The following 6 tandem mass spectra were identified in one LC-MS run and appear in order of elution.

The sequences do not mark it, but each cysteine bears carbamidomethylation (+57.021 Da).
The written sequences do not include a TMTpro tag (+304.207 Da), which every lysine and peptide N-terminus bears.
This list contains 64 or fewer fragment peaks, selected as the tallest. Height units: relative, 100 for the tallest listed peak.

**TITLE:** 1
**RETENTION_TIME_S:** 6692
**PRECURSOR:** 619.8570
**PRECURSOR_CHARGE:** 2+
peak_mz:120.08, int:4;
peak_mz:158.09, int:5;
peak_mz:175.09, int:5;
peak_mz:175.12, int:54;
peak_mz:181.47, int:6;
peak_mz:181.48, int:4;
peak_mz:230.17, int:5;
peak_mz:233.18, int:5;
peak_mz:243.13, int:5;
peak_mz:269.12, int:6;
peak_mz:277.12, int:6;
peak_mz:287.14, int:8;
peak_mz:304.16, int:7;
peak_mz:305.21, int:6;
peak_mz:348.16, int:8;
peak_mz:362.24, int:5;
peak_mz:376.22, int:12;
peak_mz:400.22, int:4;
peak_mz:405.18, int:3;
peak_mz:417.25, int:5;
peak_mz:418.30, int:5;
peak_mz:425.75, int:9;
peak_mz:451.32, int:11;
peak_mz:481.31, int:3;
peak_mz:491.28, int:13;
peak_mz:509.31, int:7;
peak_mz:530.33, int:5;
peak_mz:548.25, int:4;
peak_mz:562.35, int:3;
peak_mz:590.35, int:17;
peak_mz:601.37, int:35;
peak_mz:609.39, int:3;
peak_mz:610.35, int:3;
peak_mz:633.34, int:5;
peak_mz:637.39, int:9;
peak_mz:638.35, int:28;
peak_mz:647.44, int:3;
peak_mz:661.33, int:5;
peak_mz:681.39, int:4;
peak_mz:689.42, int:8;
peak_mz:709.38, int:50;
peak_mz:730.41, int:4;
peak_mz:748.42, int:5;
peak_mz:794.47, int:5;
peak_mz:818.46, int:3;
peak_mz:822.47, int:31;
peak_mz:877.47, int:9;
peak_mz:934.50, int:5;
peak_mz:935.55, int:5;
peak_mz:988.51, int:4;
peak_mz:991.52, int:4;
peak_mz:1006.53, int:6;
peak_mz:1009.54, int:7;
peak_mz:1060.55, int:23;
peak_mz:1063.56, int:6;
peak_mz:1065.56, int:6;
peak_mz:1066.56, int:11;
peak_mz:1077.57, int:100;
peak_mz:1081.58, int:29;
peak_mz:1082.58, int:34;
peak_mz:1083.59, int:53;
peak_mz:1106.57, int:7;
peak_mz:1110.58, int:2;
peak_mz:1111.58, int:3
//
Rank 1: GFEALIER (almost certain)
Modifications: only the fixed ones | Calculated monoisotopic mass: 1237.6991 Da
Peak labels: [(120.08, "Imm-F"), (158.09, "y1-NH3+"), (175.12, "y1+"), (287.14, "y2-NH3+"), (304.16, "y2+"), (305.21, "tag ion"), (348.16, "int FEA"), (362.24, "b1+"), (400.22, "y3-NH3+"), (417.25, "y3+"), (481.31, "a2+"), (509.31, "b2+"), (530.33, "y4+"), (601.37, "y5+"), (610.35, "a3+"), (638.35, "b3+"), (681.39, "a4+"), (709.38, "b4+"), (730.41, "y6+"), (794.47, "a5+"), (822.47, "b5+"), (935.55, "b6+")]

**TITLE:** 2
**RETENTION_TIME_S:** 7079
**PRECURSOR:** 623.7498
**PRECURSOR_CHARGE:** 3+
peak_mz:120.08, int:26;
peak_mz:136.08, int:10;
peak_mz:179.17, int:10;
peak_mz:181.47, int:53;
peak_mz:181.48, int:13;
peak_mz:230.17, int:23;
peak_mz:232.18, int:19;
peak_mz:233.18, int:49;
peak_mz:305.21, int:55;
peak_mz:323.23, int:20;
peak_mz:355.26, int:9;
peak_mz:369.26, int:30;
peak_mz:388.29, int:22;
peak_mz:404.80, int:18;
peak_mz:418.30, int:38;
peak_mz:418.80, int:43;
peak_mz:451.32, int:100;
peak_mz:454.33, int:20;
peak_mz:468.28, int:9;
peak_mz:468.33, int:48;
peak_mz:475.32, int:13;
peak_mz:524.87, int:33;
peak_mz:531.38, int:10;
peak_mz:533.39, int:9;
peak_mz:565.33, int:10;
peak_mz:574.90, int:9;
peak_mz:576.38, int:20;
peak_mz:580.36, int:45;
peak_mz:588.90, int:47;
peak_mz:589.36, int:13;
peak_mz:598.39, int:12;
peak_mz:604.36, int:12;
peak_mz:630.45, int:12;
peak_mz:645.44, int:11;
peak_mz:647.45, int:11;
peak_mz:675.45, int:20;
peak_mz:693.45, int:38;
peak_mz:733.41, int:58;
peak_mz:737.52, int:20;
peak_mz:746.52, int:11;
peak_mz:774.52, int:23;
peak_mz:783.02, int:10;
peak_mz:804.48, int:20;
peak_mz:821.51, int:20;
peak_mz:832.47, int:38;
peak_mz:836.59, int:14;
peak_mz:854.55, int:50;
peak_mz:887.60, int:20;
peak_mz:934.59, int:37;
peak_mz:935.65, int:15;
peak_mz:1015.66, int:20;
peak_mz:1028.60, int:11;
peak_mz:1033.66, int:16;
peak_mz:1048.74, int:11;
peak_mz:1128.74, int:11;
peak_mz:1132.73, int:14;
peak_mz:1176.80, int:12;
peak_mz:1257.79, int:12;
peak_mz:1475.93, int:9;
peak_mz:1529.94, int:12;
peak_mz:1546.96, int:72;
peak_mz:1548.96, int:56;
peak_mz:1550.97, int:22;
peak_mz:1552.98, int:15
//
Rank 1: KVVLQLEK (almost certain)
Modifications: only the fixed ones | Calculated monoisotopic mass: 1868.2281 Da
Peak labels: [(305.21, "tag ion"), (369.26, "b1++"), (418.80, "b2++"), (451.32, "y1+"), (468.33, "b3++"), (524.87, "b4++"), (580.36, "y2+"), (588.90, "b5++"), (645.44, "b6++"), (693.45, "y3+"), (737.52, "b1+"), (804.48, "y4-NH3+"), (821.51, "y4+"), (836.59, "b2+"), (934.59, "y5+"), (935.65, "b3+"), (1033.66, "y6+"), (1048.74, "b4+"), (1132.73, "y7+"), (1176.80, "b5+")]

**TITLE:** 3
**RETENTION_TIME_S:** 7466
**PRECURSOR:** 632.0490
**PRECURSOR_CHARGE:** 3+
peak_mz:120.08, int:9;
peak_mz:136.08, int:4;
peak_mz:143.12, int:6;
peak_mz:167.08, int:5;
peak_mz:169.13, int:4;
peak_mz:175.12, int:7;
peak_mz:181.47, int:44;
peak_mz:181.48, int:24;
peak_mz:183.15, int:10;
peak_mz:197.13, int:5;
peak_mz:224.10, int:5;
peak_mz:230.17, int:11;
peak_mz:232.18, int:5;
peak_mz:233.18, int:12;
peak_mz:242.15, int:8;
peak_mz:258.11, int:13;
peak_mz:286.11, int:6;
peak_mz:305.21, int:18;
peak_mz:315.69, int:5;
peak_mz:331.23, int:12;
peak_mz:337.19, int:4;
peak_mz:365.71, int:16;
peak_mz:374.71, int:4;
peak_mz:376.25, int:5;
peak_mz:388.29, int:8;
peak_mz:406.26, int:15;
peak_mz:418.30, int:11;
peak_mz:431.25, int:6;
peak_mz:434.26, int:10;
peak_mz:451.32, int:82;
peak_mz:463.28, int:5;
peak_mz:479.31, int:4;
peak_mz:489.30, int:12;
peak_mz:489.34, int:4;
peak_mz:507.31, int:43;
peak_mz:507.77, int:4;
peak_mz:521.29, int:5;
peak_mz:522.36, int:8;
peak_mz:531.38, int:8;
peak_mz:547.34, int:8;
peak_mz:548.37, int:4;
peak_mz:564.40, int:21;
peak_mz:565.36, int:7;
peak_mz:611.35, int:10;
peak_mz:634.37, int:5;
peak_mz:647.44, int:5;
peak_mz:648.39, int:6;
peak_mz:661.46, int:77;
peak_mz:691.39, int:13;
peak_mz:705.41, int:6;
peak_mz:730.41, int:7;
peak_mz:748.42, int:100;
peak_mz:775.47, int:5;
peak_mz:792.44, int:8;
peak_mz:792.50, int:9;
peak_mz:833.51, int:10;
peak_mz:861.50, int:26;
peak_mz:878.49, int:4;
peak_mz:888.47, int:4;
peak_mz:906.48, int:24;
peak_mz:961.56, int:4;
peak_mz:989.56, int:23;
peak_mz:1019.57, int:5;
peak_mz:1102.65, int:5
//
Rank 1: TTPSGLQIMPLK (almost certain)
Modifications: only the fixed ones | Calculated monoisotopic mass: 1893.1255 Da
Peak labels: [(242.15, "int LQ"), (305.21, "tag ion"), (331.23, "y3++"), (406.26, "b1+"), (451.32, "y1+"), (463.28, "y10+++"), (479.31, "a2+"), (489.30, "b2-H2O+"), (507.31, "b2+"), (564.40, "y2+"), (661.46, "y3+"), (691.39, "b4+"), (730.41, "b5-H2O+"), (748.42, "b5+"), (775.47, "y4-NH3+"), (792.50, "y4+"), (833.51, "a6+"), (861.50, "b6+"), (961.56, "a7+"), (989.56, "b7+"), (1102.65, "b8+")]

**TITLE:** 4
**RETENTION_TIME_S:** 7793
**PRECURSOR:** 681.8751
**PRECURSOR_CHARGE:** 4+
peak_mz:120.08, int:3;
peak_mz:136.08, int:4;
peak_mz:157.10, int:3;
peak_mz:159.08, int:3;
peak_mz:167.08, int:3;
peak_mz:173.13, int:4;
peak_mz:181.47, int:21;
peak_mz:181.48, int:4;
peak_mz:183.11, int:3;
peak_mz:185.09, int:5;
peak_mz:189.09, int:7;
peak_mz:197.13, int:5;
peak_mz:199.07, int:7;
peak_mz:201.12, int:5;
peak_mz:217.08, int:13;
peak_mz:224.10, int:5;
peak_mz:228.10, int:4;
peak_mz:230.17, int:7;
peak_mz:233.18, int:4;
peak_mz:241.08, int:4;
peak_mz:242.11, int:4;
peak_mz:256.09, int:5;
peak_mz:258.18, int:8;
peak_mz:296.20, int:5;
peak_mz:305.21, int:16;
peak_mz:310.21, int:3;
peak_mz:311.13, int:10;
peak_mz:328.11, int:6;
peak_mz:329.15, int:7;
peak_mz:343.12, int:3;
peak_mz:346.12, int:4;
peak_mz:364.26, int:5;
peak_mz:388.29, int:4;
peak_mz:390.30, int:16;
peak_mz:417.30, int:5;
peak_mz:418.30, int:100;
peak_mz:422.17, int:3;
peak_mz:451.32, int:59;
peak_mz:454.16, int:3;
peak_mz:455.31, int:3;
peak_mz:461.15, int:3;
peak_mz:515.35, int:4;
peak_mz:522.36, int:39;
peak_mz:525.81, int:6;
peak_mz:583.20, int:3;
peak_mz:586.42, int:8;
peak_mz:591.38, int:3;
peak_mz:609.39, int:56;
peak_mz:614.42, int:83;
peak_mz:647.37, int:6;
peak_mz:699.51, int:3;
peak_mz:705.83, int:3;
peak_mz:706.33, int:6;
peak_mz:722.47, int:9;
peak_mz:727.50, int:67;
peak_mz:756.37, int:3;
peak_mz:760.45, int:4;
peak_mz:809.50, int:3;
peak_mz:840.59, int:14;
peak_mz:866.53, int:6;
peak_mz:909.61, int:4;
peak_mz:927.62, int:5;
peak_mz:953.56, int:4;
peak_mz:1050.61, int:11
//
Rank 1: IPVLLSEEDTGSEPSGSLSAK (almost certain)
Modifications: only the fixed ones | Calculated monoisotopic mass: 2723.4726 Da
Peak labels: [(157.10, "int PS-CO"), (159.08, "int TG"), (167.08, "int PS-H2O"), (173.13, "int LS-CO"), (183.11, "int LS-H2O"), (185.09, "int PS"), (189.09, "int SE-CO"), (197.13, "int PV"), (199.07, "int SE-H2O"), (201.12, "int LS"), (217.08, "int SE"), (224.10, "int PSG-H2O"), (242.11, "int PSG"), (296.20, "y3-H2O++"), (305.21, "tag ion"), (310.21, "int PVL"), (328.11, "int SEE-H2O"), (329.15, "int PSGS"), (346.12, "int SEE"), (390.30, "a1+"), (418.30, "b1+"), (451.32, "y1+"), (461.15, "int SEED"), (515.35, "b2+"), (522.36, "y2+"), (525.81, "y8++"), (586.42, "a3+"), (591.38, "y3-H2O+"), (609.39, "y3+"), (614.42, "b3+"), (699.51, "a4+"), (722.47, "y4+"), (727.50, "b4+"), (809.50, "y5+"), (840.59, "b5+"), (866.53, "y6+"), (909.61, "b6-H2O+"), (927.62, "b6+"), (953.56, "y7+"), (1050.61, "y8+")]

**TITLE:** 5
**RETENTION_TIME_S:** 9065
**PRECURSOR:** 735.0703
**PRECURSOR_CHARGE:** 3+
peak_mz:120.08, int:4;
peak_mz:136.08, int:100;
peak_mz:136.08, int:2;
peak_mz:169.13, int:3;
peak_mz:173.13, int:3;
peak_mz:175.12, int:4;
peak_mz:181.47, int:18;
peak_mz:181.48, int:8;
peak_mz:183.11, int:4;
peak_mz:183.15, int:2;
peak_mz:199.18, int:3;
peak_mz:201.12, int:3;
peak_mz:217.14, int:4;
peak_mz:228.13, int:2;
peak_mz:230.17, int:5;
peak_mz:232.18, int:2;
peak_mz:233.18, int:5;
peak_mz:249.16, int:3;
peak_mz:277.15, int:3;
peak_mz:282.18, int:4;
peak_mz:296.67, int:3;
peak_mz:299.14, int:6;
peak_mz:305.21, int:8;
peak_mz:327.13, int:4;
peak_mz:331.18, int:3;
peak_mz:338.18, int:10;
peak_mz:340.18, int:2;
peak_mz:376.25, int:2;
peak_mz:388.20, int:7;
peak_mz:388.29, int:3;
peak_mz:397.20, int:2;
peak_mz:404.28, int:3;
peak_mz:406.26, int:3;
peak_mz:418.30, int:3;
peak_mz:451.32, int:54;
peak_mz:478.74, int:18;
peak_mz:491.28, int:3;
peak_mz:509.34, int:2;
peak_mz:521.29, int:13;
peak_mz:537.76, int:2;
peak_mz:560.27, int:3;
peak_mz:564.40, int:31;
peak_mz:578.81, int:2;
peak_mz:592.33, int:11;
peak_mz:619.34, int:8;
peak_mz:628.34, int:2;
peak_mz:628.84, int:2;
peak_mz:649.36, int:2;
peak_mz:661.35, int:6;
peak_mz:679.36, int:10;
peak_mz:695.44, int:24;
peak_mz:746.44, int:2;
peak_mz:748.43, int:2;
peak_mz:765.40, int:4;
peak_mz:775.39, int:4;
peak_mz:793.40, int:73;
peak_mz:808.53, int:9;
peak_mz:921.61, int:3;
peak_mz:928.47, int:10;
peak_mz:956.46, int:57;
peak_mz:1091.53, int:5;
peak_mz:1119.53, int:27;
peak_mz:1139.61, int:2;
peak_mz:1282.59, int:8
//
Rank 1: TDASNYYYLIMLK (almost certain)
Modifications: only the fixed ones | Calculated monoisotopic mass: 2202.1892 Da
Peak labels: [(136.08, "Imm-Y"), (249.16, "int YL-CO"), (277.15, "int YL"), (299.14, "int YY-CO"), (305.21, "tag ion"), (327.13, "int YY"), (406.26, "b1+"), (451.32, "y1+"), (521.29, "b2+"), (564.40, "y2+"), (592.33, "b3+"), (661.35, "b4-H2O+"), (679.36, "b4+"), (695.44, "y3+"), (765.40, "a5+"), (775.39, "b5-H2O+"), (793.40, "b5+"), (808.53, "y4+"), (921.61, "y5+"), (928.47, "a6+"), (956.46, "b6+"), (1091.53, "a7+"), (1119.53, "b7+"), (1282.59, "b8+")]

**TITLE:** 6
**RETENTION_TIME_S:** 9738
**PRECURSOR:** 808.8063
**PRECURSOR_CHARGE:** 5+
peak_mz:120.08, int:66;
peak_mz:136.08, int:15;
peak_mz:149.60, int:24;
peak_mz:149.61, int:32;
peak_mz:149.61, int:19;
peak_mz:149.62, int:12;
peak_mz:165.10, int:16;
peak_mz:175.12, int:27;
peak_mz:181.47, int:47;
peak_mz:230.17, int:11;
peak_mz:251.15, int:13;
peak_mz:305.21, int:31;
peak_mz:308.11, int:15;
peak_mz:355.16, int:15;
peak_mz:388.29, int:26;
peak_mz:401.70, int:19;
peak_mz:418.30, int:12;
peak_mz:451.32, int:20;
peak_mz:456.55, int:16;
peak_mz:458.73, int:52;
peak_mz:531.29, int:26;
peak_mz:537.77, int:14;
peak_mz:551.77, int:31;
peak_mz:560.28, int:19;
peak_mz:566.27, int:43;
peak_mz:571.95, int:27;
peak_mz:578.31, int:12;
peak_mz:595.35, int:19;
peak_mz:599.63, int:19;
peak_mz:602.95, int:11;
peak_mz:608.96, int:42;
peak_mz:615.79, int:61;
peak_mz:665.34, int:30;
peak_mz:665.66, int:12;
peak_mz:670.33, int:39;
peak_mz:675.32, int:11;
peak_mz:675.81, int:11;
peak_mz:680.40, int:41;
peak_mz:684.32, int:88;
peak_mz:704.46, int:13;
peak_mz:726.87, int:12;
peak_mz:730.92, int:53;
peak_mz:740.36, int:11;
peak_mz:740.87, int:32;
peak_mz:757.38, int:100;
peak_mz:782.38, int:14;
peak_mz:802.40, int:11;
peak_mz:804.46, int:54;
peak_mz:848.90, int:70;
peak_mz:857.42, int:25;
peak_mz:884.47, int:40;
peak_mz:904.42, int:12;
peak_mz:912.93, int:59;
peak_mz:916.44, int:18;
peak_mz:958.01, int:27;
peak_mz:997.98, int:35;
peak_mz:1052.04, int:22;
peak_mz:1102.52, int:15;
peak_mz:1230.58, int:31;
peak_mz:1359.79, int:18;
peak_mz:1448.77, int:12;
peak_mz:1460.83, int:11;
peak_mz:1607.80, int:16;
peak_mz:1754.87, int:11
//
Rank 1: EGSSHNWQHITDQIGMFCFTGLKPEQVER (almost certain)
Modifications: only the fixed ones | Calculated monoisotopic mass: 4038.9966 Da
Peak labels: [(120.08, "Imm-F"), (175.12, "y1+"), (251.15, "int HI"), (305.21, "tag ion"), (308.11, "int FC"), (355.16, "int PEQ"), (401.70, "b5++"), (456.55, "b9+++"), (458.73, "b6++"), (531.29, "y4+"), (551.77, "b7++"), (566.27, "b12+++"), (578.31, "b3+"), (595.35, "y7++"), (608.96, "b13+++"), (615.79, "b8++"), (665.34, "b4+"), (665.66, "b15+++"), (675.32, "b9-H2O++"), (675.81, "b9-NH3++"), (680.40, "y9++"), (684.32, "b9++"), (704.46, "int TGLK"), (730.92, "y10++"), (740.36, "y6-NH3+"), (740.87, "b10++"), (757.38, "y6+"), (782.38, "b11-H2O++"), (802.40, "b5+"), (804.46, "y11++"), (848.90, "b12++"), (884.47, "y12++"), (904.42, "b13-NH3++"), (912.93, "b13++"), (916.44, "b6+"), (958.01, "y13++"), (997.98, "b15++"), (1052.04, "y15++"), (1102.52, "b7+"), (1230.58, "b8+"), (1359.79, "y9+"), (1460.83, "y10+")]

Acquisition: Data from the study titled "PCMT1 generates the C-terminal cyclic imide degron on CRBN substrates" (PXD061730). Species in the dataset: Homo sapiens and Mus musculus. The study tests whether the enzyme PCMT1 forms the C-terminal cyclic imide degron recognised by cereblon (CRBN), and how PCMT1 and CRBN regulate substrates such as GLUL and PPA1. The deposited runs are high-pH fractions of one TMT-multiplexed proteome of hippocampus from wild-type and Crbn knockout mice, with 4 mice per genotype. Urea lysis, reduction and alkylation, methanol-chloroform precipitation, Lys-C/trypsin digestion, TMTpro 16-plex labelling, high-pH reverse-phase fractionation into 20 pooled fractions, LC-MS/MS on an Orbitrap Eclipse. Recorded for this sample: run type: fraction series; material: hippocampus; tmt channels: wild type and Crbn knockout mice (4 each); fraction: 7. Cleavage enzyme: trypsin. Fragmentation was carried out by HCD, with Orbitrap Eclipse as the instrument.